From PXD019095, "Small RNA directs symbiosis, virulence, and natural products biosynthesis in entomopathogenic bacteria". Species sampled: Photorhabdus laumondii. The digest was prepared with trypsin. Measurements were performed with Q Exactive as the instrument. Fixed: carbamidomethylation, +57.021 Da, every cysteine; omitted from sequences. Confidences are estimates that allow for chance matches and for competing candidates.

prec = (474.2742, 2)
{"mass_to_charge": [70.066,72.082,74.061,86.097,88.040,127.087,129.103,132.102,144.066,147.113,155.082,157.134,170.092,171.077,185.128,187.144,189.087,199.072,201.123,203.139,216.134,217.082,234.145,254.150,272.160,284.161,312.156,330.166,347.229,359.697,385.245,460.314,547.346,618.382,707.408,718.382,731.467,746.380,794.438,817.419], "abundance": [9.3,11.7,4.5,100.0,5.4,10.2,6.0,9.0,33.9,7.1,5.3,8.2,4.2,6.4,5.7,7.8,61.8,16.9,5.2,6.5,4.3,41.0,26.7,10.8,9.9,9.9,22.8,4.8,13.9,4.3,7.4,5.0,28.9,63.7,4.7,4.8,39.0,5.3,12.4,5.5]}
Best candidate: DTLASLLSK (confidence 0.99)
Modified residues: none
Monoisotopic mass: 946.5335 Da
Share of listed intensity explained: 77%
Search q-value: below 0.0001
From protein: Acetyl-coenzyme A carboxylase carboxyl transferase subunit beta (accD, Q7N2B5)
Position in protein: 270-278
Organism: Photorhabdus laumondii
Matched peaks: immonium T (74.061); immonium L/I (86.097); a1 (88.040); y1-H2O (129.103); y1 (147.113); internal LA-CO (157.134); internal LA (185.128); a2 (189.087); b2-H2O (199.072); internal SL (201.123); y2-H2O (216.134); b2 (217.082); y2 (234.145); internal LAS-H2O (254.150); internal LAS (272.160); b3-H2O (312.156); b3 (330.166); y3 (347.229); internal LASL (385.245); y4 (460.314); y5 (547.346); y6 (618.382); y7 (731.467)